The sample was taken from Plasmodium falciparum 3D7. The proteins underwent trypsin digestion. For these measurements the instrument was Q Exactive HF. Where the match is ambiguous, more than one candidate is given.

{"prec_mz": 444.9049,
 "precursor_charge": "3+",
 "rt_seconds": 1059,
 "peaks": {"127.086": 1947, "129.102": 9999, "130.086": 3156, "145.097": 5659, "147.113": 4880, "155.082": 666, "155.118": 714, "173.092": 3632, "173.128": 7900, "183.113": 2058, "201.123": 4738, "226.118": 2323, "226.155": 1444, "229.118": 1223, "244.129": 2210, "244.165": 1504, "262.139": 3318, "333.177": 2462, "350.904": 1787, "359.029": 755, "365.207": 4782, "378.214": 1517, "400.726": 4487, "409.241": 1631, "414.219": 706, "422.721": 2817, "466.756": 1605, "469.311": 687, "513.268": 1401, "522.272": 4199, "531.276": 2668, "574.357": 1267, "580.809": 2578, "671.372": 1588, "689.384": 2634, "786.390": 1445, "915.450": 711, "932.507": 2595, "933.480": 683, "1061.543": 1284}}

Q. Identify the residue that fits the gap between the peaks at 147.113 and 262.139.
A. The gap is 115.026, which matches aspartate (D), residue mass 115.027.

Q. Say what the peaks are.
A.
* 147.11 = y1 +K
* 262.14 = y2 +D
* 333.18 = y3 +A
* 574.36 = y5 +KL
* 689.38 = y6 +D
* 409.24 = y7(2+) +K
* 932.51 = y8 +D
* 466.76 = y8(2+)
* 1061.54 = y9 +E
* 531.28 = y9(2+)
* 580.81 = y10(2+) +V
* 173.09 = b2 +AT
* 129.10 = y1-H2O
* 130.09 = y1-NH3
* 244.13 = y2-H2O
* 671.37 = y6-H2O
* 400.73 = y7-NH3(2+)
* 522.27 = y9-H2O(2+)
* 155.08 = b2-H2O
* 145.10 = a2
* 244.17 = a3
* 173.13 = int. TV-CO
* 183.11 = int. TV-H2O
* 201.12 = int. TV
* 229.12 = int. VE

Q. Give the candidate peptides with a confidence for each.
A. ATVEDKDKLADK
How sure: firm, 99%

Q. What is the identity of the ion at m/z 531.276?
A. You are looking at y9(2+) at m/z 531.276, which corresponds to the last 9 residues (EDKDKLADK), charge 2+.

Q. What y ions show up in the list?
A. y1, y2, y3, y5, y6, y7, y8, y9 and y10.